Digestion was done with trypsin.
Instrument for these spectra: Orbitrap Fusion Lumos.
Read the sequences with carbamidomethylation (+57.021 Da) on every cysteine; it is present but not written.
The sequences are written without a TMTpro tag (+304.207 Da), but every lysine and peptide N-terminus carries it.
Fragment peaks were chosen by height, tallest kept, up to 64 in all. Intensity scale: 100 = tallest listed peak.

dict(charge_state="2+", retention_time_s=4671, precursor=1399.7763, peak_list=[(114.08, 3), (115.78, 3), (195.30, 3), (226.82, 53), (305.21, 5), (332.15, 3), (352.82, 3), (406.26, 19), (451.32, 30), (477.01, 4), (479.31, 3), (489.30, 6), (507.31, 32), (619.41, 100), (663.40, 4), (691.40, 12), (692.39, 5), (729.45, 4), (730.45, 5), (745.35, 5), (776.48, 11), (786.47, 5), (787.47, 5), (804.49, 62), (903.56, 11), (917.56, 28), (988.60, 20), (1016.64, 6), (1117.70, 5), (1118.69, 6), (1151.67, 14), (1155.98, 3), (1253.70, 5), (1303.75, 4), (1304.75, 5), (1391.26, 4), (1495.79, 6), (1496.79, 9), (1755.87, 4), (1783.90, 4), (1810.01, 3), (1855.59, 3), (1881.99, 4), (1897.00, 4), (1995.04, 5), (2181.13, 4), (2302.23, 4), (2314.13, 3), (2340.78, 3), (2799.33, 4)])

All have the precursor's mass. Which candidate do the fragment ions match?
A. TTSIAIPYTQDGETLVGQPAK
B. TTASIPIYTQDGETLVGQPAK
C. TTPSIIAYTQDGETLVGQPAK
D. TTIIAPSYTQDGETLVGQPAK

(C)

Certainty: 99%
Explained peaks: 619.41 = y3 | 804.49 = b5 | 507.31 = b2 | 451.32 = y1 | 917.56 = b6 | 988.60 = b7 | 406.26 = b1 | 1151.67 = b8 | 691.40 = b4 | 776.48 = a5 | 903.56 = y6 | 1496.79 = b11 iso1 | 1016.64 = y7 | 1118.69 = y8 iso1 | 1495.79 = b11 | 489.30 = b2-H2O | 1304.75 = y10 iso1 | 1117.70 = y8 | 1995.04 = b16 | 305.21 = intact tag | 730.45 = y4-NH3 | 786.47 = b5-H2O | 787.47 = y5-NH3 | 1881.99 = y15 | 1303.75 = y10 | 1391.26 = p-NH3++ | 663.40 = a4 | 479.31 = a2